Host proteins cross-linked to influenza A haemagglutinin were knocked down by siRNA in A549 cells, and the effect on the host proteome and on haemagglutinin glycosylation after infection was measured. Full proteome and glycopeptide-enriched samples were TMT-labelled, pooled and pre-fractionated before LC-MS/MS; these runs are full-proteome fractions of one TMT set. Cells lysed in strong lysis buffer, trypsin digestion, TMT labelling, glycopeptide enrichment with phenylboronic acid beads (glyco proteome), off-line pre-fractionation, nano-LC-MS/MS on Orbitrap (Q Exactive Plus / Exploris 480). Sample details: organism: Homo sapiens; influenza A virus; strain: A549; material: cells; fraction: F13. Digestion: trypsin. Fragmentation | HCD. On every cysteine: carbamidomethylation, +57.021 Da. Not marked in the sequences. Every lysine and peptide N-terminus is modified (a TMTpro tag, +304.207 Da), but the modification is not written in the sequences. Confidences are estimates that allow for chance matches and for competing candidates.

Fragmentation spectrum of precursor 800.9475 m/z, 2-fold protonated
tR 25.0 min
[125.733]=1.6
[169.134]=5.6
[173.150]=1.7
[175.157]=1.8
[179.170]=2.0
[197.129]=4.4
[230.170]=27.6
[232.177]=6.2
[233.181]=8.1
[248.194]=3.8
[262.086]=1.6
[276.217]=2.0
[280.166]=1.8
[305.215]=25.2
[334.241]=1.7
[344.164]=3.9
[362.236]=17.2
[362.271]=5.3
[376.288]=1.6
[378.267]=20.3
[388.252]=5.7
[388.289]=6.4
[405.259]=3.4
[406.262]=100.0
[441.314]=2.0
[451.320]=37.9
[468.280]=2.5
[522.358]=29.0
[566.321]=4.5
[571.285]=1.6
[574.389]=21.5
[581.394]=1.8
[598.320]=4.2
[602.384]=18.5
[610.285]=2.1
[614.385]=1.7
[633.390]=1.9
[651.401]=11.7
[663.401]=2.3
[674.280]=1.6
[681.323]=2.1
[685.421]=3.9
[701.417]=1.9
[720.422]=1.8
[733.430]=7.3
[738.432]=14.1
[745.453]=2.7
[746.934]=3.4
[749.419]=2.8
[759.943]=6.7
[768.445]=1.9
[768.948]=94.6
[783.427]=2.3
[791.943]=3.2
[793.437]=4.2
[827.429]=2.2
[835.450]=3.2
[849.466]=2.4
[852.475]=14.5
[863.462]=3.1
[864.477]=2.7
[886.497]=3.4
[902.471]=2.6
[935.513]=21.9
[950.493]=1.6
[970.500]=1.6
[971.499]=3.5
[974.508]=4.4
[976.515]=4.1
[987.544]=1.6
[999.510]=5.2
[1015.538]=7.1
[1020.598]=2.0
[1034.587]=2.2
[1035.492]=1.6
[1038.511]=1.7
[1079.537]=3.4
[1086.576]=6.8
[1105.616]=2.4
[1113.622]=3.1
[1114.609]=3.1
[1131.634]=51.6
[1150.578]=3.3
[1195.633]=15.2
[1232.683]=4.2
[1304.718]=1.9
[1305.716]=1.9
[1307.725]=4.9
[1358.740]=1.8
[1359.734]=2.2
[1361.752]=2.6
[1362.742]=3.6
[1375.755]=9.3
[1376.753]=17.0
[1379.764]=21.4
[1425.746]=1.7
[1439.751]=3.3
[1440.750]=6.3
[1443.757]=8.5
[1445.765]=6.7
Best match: TPVM(+15.99)NSEAK (confidence 99%)
Mods: oxidation on M4
Chemical formula: C56[13C]14H119N13[15N]4O22S
Monoisotopic mass: 1599.8787 Da
Cleavages seen: 7 of 8
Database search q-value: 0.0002
Species: Homo sapiens
Precursor neutral mass: 1599.880 Da
Fragment assignments:
406.262	b1
768.948	precursor-CH4SO 2+
1131.634	y8-CH4SO
451.320	y1
522.358	y2
305.215	intact tag
935.513	y6-CH4SO
574.389	a3
378.267	a1
602.384	b3
1195.633	y8
852.475	y5
738.432	y4
651.401	y3
1015.538	b7-CH4SO
1086.576	b8-CH4SO
999.510	y6
566.321	y8-CH4SO 2+
598.320	y8 2+
344.164	internal PVM(+15.99)
685.421	b4-CH4SO
886.497	b6-CH4SO
1079.537	b7
1150.578	b8
835.450	y5-NH3
791.943	precursor-H2O 2+
863.462	b5
749.419	b4
1034.587	y7-CH4SO
633.390	y3-H2O
720.422	y4-H2O
950.493	b6
674.280	internal PVM(+15.99)NSE